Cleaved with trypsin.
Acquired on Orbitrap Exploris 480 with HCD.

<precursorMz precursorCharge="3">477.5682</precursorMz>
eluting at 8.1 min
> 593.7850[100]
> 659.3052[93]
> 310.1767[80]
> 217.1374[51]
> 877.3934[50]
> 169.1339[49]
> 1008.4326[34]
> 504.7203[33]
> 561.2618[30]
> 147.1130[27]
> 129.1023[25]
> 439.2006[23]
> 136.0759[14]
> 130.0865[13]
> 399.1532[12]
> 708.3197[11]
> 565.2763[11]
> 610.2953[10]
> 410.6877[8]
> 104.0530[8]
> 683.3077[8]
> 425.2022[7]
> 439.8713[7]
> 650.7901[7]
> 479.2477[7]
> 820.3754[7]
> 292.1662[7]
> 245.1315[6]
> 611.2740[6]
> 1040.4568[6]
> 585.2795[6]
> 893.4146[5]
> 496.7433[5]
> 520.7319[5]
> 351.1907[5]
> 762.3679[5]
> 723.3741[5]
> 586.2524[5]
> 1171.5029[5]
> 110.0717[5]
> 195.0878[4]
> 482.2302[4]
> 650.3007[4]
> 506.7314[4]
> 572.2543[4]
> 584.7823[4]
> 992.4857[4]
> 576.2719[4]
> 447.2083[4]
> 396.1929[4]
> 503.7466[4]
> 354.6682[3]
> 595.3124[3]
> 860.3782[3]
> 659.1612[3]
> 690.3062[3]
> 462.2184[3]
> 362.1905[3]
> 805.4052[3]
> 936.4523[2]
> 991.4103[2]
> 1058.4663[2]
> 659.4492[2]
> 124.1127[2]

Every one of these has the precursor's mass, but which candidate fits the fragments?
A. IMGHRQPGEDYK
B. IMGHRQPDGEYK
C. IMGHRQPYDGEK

A fits best.

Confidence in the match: 99%
Fragment assignments:
104.0530 immonium M
110.0717 immonium H
129.1023 y1-H2O
130.0865 y1-NH3
136.0759 immonium Y
147.1130 y1
195.0878 int GH
217.1374 a2
245.1315 b2
292.1662 y2-H2O
310.1767 y2
351.1907 int GHR
354.6682 y6 2+
362.1905 b6 2+
396.1929 y10 3+
399.1532 int PGED
425.2022 y3
439.8713 y11 3+
479.2477 int GHRQ
482.2302 int MGHR
496.7433 y8 2+
503.7466 b9 2+
561.2618 b10 2+
565.2763 y9 2+
584.7823 y10-H2O 2+
585.2795 y10-NH3 2+
593.7850 y10 2+
595.3124 b5
611.2740 y5
650.3007 y11-H2O 2+
650.7901 y11-NH3 2+
659.3052 y11 2+
690.3062 y6-H2O
708.3197 y6
723.3741 b6
992.4857 y8